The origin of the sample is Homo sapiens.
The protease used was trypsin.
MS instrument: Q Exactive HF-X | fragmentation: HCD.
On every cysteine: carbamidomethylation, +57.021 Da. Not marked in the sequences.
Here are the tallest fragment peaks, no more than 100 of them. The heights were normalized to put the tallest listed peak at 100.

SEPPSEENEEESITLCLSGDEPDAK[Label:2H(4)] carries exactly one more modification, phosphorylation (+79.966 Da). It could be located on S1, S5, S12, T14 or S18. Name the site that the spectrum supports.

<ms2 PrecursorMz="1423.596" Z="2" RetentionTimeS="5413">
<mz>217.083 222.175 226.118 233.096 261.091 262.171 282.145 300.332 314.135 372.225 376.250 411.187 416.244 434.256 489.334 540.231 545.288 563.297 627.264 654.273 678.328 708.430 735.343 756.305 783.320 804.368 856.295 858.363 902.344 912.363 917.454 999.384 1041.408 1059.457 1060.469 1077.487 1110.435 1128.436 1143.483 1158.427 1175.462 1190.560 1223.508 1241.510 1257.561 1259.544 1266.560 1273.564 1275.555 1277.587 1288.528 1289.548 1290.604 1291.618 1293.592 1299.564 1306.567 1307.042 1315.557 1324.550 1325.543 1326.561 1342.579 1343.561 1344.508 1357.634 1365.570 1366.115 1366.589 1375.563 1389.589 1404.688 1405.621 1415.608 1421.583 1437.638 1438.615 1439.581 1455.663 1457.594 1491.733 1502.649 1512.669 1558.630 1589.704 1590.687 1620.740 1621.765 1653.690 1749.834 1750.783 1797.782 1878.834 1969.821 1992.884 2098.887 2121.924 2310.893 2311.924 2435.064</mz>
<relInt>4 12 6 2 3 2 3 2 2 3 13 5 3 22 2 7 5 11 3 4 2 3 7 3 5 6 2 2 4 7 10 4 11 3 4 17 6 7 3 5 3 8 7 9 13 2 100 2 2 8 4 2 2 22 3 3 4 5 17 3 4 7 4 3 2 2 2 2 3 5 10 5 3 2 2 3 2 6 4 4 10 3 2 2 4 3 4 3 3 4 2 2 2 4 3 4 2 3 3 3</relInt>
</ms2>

With the modification on S18 there is a fit to y8 at 902.344, y10 at 1175.462 and y11 at 1288.528; with it on T14 there is not. Ion(s) y8 at 902.344, y12 at 1389.589 and b13 at 1457.594: match for S18, no match for S12. Supporting ion data: b10 at 1128.436, y12 at 1389.589 and b13 at 1457.594. Fit: S18, not S5. S18 is the modified position, so the peptide reads SEPPSEENEEESITLCLS[Phospho]GDEPDAK[Label:2H(4)].

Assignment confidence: very high
Explained peaks: 222.175 -> y2 +AK[Label:2H(4)], 434.256 -> y4 +PD, 563.297 -> y5 +E, 678.328 -> y6 +D, 735.343 -> y7 +G, 902.344 -> y8 +S[Phospho], 1175.462 -> y10 +CL, 1288.528 -> y11 +L, 1389.589 -> y12 +T, 1589.704 -> y14 +SI, 1315.557 -> y23 2+, 217.083 -> b2 +SE, 314.135 -> b3 +P, 411.187 -> b4 +P, 627.264 -> b6 +SE, 756.305 -> b7 +E, 999.384 -> b9 +NE, 1128.436 -> b10 +E, 1344.508 -> b12 +ES, 1457.594 -> b13 +I, 1558.630 -> b14 +T, 416.244 -> y4-H2O, 545.288 -> y5-H2O, 804.368 -> y8-H3PO4, 917.454 -> y9-H3PO4, 1077.487 -> y10-H3PO4, 1158.427 -> y10-NH3, 1190.560 -> y11-H3PO4, 1291.618 -> y12-H3PO4, 1404.688 -> y13-H3PO4, 1491.733 -> y14-H3PO4, 1749.834 -> y16-H3PO4, 1878.834 -> y17-H3PO4, 1992.884 -> y18-H3PO4, 2121.924 -> y19-H3PO4, 2435.064 -> y22-H3PO4, 1266.560 -> y23-H3PO4 2+, 1306.567 -> y23-H2O 2+, 1307.042 -> y23-NH3 2+, 1110.435 -> b10-H2O, 1439.581 -> b13-H2O, 282.145 -> internal-PPS, 540.231 -> internal-PPSEE, 654.273 -> internal-PPSEEN